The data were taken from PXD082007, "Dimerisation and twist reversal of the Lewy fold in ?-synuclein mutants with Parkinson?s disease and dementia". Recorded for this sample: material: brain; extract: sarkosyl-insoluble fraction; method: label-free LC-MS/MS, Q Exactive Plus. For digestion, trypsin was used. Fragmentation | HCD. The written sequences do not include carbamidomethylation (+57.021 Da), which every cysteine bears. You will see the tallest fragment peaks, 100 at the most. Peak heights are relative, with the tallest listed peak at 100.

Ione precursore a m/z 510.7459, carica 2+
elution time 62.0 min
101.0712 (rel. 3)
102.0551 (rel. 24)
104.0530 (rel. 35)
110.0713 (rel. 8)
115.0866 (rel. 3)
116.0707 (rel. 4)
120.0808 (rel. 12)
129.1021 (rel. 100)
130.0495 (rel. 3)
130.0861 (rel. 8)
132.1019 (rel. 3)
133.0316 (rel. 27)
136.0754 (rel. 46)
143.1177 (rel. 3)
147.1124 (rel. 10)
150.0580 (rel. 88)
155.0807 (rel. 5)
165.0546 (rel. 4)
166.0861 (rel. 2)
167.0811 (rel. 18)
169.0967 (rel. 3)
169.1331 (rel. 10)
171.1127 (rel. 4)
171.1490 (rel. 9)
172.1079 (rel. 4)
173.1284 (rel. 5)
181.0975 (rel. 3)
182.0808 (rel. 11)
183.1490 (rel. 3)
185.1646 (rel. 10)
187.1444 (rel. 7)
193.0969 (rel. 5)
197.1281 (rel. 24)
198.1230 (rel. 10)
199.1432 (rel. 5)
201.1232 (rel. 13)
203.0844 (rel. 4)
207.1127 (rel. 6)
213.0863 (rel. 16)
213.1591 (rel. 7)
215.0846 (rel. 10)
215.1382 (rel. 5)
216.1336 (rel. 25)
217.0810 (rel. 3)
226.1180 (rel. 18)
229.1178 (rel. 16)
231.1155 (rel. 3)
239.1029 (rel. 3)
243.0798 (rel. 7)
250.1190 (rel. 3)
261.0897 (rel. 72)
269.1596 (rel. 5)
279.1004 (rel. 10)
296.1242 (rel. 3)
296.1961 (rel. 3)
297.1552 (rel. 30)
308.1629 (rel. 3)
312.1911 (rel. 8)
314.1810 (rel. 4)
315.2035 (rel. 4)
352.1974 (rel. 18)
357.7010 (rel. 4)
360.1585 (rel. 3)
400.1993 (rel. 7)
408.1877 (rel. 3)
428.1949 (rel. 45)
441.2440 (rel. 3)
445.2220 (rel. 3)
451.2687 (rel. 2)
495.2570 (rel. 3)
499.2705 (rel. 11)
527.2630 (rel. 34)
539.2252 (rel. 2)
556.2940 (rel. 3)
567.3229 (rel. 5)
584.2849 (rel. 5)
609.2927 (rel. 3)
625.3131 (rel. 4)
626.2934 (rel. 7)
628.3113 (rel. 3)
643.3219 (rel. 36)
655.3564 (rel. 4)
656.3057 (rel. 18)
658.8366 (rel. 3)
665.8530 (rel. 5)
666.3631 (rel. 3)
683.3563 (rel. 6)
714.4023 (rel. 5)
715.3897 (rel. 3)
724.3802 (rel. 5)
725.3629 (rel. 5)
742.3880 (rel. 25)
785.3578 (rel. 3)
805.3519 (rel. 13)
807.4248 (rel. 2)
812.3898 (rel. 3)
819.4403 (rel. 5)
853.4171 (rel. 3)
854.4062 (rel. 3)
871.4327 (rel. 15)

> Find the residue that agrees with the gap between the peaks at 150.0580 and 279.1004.
The gap equals 129.0424 and corresponds to glutamate (E), which has a residue mass of 129.0426.

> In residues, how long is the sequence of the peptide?
10 amino acid residues.

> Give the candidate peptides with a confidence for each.
SKPGAAMVEM (98%)

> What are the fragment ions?
- 150.0580: y1 +M
- 279.1004: y2 +E
- 805.3519: y8
- 216.1336: b2 +SK
- 441.2440: b5 +PGA
- 643.3219: b7 +AM
- 742.3880: b8 +V
- 871.4327: b9 +E
- 261.0897: y2-H2O
- 360.1585: y3-H2O
- 198.1230: b2-H2O
- 352.1974: b4-H2O
- 495.2570: b6-NH3
- 625.3131: b7-H2O
- 626.2934: b7-NH3
- 724.3802: b8-H2O
- 725.3629: b8-NH3
- 853.4171: b9-H2O
- 854.4062: b9-NH3
- 226.1180: int(PGA)
- 297.1552: int(PGAA)
- 428.1949: int(PGAAM)
- 527.2630: int(PGAAMV)
- 102.0551: immonium E
- 104.0530: immonium M

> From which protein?
Heterogeneous nuclear ribonucleoprotein L (HNRNPL, P14866), residues 417 to 426.

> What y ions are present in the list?
y1, y2 and y8.

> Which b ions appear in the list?
b2, b5, b7, b8 and b9.